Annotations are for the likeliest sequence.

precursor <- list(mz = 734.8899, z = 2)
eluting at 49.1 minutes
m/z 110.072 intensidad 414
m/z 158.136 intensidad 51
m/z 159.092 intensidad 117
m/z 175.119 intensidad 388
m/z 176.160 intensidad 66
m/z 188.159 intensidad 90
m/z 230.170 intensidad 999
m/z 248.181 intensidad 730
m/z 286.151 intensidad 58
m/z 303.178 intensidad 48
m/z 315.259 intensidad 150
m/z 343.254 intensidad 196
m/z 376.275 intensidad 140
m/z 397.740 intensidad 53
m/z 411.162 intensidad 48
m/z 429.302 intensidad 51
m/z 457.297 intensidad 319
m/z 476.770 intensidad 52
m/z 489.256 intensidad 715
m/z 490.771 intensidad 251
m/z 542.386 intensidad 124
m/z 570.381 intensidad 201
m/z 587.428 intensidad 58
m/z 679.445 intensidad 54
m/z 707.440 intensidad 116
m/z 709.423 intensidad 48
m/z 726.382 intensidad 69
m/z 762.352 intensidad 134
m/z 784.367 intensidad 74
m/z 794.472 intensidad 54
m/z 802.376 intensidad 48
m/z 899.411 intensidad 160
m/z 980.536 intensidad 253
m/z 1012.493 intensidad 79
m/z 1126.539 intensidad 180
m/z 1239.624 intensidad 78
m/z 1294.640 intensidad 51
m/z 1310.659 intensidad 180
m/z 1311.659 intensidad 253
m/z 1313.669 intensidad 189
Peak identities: y1 +R at 175.12; y2 +Q at 303.18; y3 +W at 489.26; y6 +SAD at 762.35; y7 +H at 899.41; y8 +L at 1012.49; y9 +N at 1126.54; b1 +[TMT6plex]-L at 343.25; b2 +N at 457.30; b3 +L at 570.38; b4 +H at 707.44; b5 +S at 794.47; b5^2+ at 397.74; b7 +AD at 980.54; b7^2+ at 490.77; y2-17 at 286.15; a1 at 315.26; a2 at 429.30; a3 at 542.39; a4 at 679.45; p-17^2+ at 726.38; HSAD internal at 411.16; imm. H at 110.07; imm. W at 159.09; cleaved tag at 230.17
ID: [TMT6plex]-LNLHSADWQR, 0.99
Modifications: a TMT 6/10/11-plex tag on the N-terminus; Chemical formula: C62[13C]4H102N19[15N]O18; Theoretical neutral mass: 1467.7786 Da; Precursor mass error: -9.1 ppm; Backbone bonds with an ion: 8 of 9; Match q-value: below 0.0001; Protein match: Dystrophin (DMD, A0A9L0RJK9); Protein positions: 3053-3062; Neutral mass: 1467.765 Da; Order not fixed by the main ion series: A6-D7

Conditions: Source species: Equus caballus. The study asks which molecular changes drive myofibrillar myopathy (MFM) in Warmblood horses. Gluteus medius biopsies from 5 MFM and 4 control Warmblood horses were profiled by TMT10 quantitative proteomics alongside a separate mRNA-seq dataset. The sample: strain: Warmblood; material: gluteus medius muscle; mixed groups: myofibrillar myopathy and control horses in one TMT10 set; extract: RIPA buffer protein extract, tryptic peptides. Digested with trypsin. Which instrument? Q Exactive HF.